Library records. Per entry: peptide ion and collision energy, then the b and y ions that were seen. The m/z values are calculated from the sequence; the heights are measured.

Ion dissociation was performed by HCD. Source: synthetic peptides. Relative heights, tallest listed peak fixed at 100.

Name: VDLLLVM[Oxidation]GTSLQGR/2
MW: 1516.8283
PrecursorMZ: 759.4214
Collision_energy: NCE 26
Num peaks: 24
175.1190 3 y1
215.1026 5 b2
232.1404 16 y2
328.1867 60 b3
360.1990 14 y3
433.2134 3 y8^2+
441.2708 42 b4
473.2831 9 y4
482.7477 7 y9^2+
539.2897 8 y10^2+
554.3548 39 b5
560.3151 18 y5
595.8317 11 y11^2+
652.3738 7 y12^2+
653.4232 16 b6
661.3628 10 y6
718.3842 61 y7
800.4586 8 b7
857.4801 2 b8
865.4196 93 y8
958.5278 2 b9
964.4880 100 y9
1077.5721 68 y10
1190.6561 10 y11

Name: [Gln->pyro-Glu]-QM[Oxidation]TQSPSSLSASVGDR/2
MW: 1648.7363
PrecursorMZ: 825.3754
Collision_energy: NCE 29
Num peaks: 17
175.1190 9 y1
259.0747 14 b2
347.1674 23 y3
360.1224 11 b3
446.2358 8 y4
488.1810 8 b4
533.2678 18 y5
538.2725 9 y11^2+
575.2130 36 b5
581.7886 2 y12^2+
604.3049 11 y6
691.3369 32 y7
804.4210 12 y8
891.4531 10 y9
978.4850 7 y10
1075.5378 100 y11
1162.5698 34 y12

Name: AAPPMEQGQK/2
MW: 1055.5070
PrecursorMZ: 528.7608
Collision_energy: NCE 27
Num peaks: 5
143.0815 1 b2
409.1973 3 y7^2+
457.7237 100 y8^2+
817.3873 6 y7
914.4400 4 y8

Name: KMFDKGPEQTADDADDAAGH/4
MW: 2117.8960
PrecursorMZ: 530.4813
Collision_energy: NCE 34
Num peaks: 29
156.0768 100 y1
178.0899 2 y4^2+
213.0982 72 y2
235.6033 3 y5^2+
260.1427 7 b2
284.1353 56 y3
293.1168 4 y6^2+
355.1725 53 y4
388.1902 2 b10^3+
407.2112 8 b3
467.2286 8 b8^2+
470.1994 51 y5
522.2381 15 b4
531.2579 10 b9^2+
581.7817 17 b10^2+
585.2263 54 y6
617.3002 17 b11^2+
650.3331 7 b5
656.2634 5 y7
674.8137 29 b12^2+
707.3545 3 b6
732.3272 67 b13^2+
767.8458 4 b14^2+
771.2904 2 y8
825.3593 5 b15^2+
882.8727 3 b16^2+
886.3173 2 y9
933.4499 5 b8
1061.5084 4 b9

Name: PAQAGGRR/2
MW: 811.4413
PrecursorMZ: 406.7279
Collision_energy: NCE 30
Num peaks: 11
169.0972 67 b2
175.1190 99 y1
297.1557 59 b3
322.6830 64 y6^2+
358.2015 100 y7^2+
368.1928 14 b4
445.2630 36 y4
516.3001 51 y5
638.3369 23 b7
644.3587 47 y6
715.3958 42 y7

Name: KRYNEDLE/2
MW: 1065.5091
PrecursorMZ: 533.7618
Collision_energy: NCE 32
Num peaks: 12
148.0604 36 y1
261.1445 21 y2
281.6584 2 b4^2+
285.2033 4 b2
346.1797 7 b5^2+
403.6932 85 b6^2+
460.2352 21 b7^2+
562.3096 7 b4
691.3522 18 b5
806.3792 100 b6
919.4632 19 b7
938.4214 2 y7

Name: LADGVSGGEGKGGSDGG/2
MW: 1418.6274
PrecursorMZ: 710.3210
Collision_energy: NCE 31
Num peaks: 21
133.0608 2 y2
185.1284 19 b2
248.0877 4 y3
300.1554 13 b3
357.1768 18 b4
449.1627 4 y6
456.2453 12 b5
543.2773 4 b6
577.2576 6 y7
634.2791 23 y8
644.2942 2 b15^2+
653.7789 2 y16^2+
763.3217 6 y9
786.3629 3 b9
820.3431 14 y10
877.3646 34 y11
964.3967 100 y12
1063.4651 6 y13
1120.4866 9 y14
1235.5134 11 y15
1306.5505 2 y16

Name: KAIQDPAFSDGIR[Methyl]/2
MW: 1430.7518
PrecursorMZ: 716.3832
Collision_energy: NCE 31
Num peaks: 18
189.1346 7 y1
200.1394 6 b2
313.2234 13 b3
359.2401 27 y3
438.7323 4 y8^2+
441.2820 2 b4
474.2671 2 y4
556.3090 28 b5
561.2991 6 y5
708.3675 8 y6
724.3988 2 b7
779.4046 4 y7
876.4574 100 y8
991.4843 29 y9
1073.5262 8 b10
1119.5430 19 y10
1232.6270 13 y11
1303.6641 13 y12

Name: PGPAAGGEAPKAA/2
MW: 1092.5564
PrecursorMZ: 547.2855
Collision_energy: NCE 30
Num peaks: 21
155.0815 49 b2
161.0921 8 y2
252.1343 11 b3
323.1714 43 b4
386.2398 43 y4
394.2085 46 b5
451.2299 9 b6
457.2769 14 y5
470.2484 100 y11^2+
498.7591 27 y12^2+
502.7616 45 b12^2+
508.2514 21 b7
637.2940 21 b8
643.3409 13 y7
700.3624 70 y8
708.3311 84 b9
771.3995 52 y9
805.3839 10 b10
842.4366 22 y10
939.4894 24 y11
996.5109 32 y12